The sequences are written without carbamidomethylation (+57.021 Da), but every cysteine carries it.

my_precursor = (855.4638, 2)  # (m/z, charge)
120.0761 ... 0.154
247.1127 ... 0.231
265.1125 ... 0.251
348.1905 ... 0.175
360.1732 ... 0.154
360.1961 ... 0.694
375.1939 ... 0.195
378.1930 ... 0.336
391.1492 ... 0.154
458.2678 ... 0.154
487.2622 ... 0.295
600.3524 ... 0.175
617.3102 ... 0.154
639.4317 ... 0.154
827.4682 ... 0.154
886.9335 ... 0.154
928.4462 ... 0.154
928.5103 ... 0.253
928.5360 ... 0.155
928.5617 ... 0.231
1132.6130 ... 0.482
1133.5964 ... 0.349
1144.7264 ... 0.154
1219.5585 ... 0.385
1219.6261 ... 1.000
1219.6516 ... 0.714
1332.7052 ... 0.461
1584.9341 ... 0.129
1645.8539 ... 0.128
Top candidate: YTLLSGFTQVITNPR
Match probability: 99%
Alternatives: none
Mods: none
Chemical formula: C78H124N20O23
Calculated monoisotopic mass: 1708.9148 Da
Share of listed intensity explained: 51%
Precursor neutral mass: 1708.913 Da
Order not fixed by the main ion series: Y1-T2, G6-F7, Q9-V10, T12-R15
Annotation:
m/z 487.26: y4
m/z 600.35: y5
m/z 827.47: y7
m/z 928.51: y8
m/z 1132.61: y10
m/z 1219.65: y11
m/z 1332.71: y12
m/z 265.11: b2
m/z 378.19: b3
m/z 247.11: b2-18
m/z 360.20: b3-18
m/z 617.31: b6-18

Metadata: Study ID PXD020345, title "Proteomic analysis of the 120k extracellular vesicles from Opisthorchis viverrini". The sample material stems from Opisthorchis viverrini. Vesicles from adult fluke culture medium purified by ultracentrifugation and an iodixanol gradient; trypsin shaving, sonication cargo release, Triton/SDS membrane solubilisation; in-gel digestion (5 slices); Eksigent nanoLC C18, TripleTOF 6600, positive mode, information-dependent acquisition. The digestion used trypsin. Source instrument: TripleTOF 6600.